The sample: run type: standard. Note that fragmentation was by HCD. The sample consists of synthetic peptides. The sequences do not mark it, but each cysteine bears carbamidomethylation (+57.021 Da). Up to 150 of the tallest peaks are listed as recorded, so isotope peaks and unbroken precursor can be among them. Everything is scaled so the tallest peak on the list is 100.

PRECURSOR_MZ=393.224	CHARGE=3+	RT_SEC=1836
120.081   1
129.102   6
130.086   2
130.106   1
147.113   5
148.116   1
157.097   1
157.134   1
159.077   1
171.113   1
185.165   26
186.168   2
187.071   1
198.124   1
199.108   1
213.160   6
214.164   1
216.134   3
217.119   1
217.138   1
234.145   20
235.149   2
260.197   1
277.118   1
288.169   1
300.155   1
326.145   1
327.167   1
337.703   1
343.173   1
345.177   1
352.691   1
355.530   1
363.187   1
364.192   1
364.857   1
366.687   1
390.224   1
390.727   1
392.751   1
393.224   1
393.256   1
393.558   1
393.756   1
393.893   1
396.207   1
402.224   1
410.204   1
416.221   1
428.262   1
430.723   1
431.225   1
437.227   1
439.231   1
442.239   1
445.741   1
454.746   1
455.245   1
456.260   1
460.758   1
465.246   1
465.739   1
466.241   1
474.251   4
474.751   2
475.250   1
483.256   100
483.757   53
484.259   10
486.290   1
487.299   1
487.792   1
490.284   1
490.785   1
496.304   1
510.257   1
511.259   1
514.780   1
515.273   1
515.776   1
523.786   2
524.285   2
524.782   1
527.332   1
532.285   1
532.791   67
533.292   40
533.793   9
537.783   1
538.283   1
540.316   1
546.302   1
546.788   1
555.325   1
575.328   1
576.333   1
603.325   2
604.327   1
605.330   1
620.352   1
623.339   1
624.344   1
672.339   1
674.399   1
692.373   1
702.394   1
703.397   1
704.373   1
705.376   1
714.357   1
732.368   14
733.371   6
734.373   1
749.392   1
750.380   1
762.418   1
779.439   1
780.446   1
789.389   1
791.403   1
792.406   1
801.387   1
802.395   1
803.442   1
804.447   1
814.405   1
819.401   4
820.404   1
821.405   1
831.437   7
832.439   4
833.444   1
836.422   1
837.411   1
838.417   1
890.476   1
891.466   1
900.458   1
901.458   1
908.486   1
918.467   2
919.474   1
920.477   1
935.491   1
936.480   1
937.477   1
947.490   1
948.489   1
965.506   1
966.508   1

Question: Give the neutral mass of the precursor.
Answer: It is 1176.650 Da, since (m/z − 1.00728) × 3 gives that value.

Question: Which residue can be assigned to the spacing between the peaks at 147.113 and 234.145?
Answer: The gap equals 87.032 and corresponds to serine (S), which has a residue mass of 87.032.

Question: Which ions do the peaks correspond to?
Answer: [(147.113, "y1 +K"), (234.145, "y2 +S"), (363.187, "y3 +E"), (510.257, "y4 +F"), (623.339, "y5 +L"), (779.439, "y6 +R"), (390.224, "y6^2"), (908.486, "y7 +E"), (454.746, "y7^2"), (965.506, "y8 +G"), (483.256, "y8^2"), (532.791, "y9^2 +V"), (355.530, "y9^3"), (213.160, "b2 +IV"), (555.325, "b5 +GER"), (129.102, "y1-H2O"), (130.086, "y1-NH3"), (216.134, "y2-H2O"), (217.119, "y2-NH3"), (345.177, "y3-H2O"), (762.418, "y6-NH3"), (890.476, "y7-H2O"), (445.741, "y7-H2O^2"), (947.490, "y8-H2O"), (474.251, "y8-H2O^2"), (523.786, "y9-H2O^2"), (185.165, "a2"), (527.332, "a5"), (393.224, "prec^3"), (157.097, "internal VG"), (159.077, "internal GE-CO"), (187.071, "internal GE"), (277.118, "internal FE"), (343.173, "internal GER"), (442.239, "internal VGER"), (546.302, "internal ERLF"), (120.081, "Imm-F"), (130.106, "y1-H2O+i"), (148.116, "y1+i"), (186.168, "a2+i"), (214.164, "b2+i"), (217.138, "y2-H2O+i"), (235.149, "y2+i"), (364.192, "y3+i"), (390.727, "y6^2+i"), (393.558, "prec^3+i"), (393.893, "prec^3+2i"), (455.245, "y7^2+i"), (474.751, "y8-H2O^2+i"), (475.250, "y8-H2O^2+2i"), (483.757, "y8^2+i"), (484.259, "y8^2+2i"), (511.259, "y4+i"), (524.285, "y9-H2O^2+i"), (524.782, "y9-H2O^2+2i"), (533.292, "y9^2+i"), (533.793, "y9^2+2i"), (624.344, "y5+i"), (780.446, "y6+i"), (966.508, "y8+i")]

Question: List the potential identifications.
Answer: IVGERLFESK [0.99]